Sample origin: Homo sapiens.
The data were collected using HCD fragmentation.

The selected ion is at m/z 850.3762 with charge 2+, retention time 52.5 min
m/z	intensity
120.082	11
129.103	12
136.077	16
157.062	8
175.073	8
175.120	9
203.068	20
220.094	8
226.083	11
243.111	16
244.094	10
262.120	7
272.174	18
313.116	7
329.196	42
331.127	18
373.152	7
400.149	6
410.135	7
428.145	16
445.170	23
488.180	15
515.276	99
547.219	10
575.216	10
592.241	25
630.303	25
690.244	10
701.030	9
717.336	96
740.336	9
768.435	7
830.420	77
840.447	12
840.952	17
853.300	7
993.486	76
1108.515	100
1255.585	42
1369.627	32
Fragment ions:
ion	m/z
imm F	120.082
imm Y	136.077
a2	175.073
y1	175.120
b2	203.068
internal-QN	243.111
internal-DQ	244.094
internal-NF	262.120
y2	272.174
b3-18	313.116
y3	329.196
b3	331.127
b4-17	428.145
b4	445.170
y4	515.276
b5-17	575.216
b5	592.241
y5	630.303
b6-17	690.244
y6	717.336
y12-18^2	740.336
y7	830.420
b7-17	853.300
y8	993.486
y9	1108.515
y10	1255.585
y11	1369.627
Top hit: SDQNFDYLSDWGPR
Estimated confidence: secure, 99%
Other contenders: none close
Modified residues: none | Formula: C75H102N20O26 | Monoisotopic mass: 1698.7274 Da | Error: +6.1 ppm | Share of listed intensity explained: 87% | Bonds covered: 12 of 13 | From protein: Cadherin-8 (CDH8, P55286) | Organism: Homo sapiens